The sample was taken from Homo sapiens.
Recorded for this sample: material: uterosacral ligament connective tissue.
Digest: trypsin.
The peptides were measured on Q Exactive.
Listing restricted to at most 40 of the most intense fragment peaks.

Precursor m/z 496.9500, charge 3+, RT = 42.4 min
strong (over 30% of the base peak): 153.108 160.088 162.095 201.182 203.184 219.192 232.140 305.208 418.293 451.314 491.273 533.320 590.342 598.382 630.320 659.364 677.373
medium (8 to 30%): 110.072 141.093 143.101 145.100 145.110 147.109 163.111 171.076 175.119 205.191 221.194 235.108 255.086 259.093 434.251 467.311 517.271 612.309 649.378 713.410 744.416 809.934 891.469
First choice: (+304.21)-LDGSVDFK(+304.21)
Match confidence: strong
Other contenders: none in contention
Mods: an iTRAQ 8-plex tag on the N-terminus and an iTRAQ 8-plex tag on K8
Chemical formula: C53[13C]14H109N15[15N]2O20
Mass error: -11.0 ppm
Cleavages seen: 7 of 7
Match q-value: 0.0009
From protein: Fibrinogen gamma chain (FGG, P02679)
Organism: Homo sapiens
Residues whose order the peaks leave open: none
Assigned peaks: [(305.208, "tag ion"), (418.293, "b1"), (451.314, "y1"), (491.273, "precursor-17^3"), (533.320, "b2"), (590.342, "b3"), (598.382, "y2"), (649.378, "a4"), (659.364, "b4-18"), (677.373, "b4"), (713.410, "y3"), (891.469, "b6")]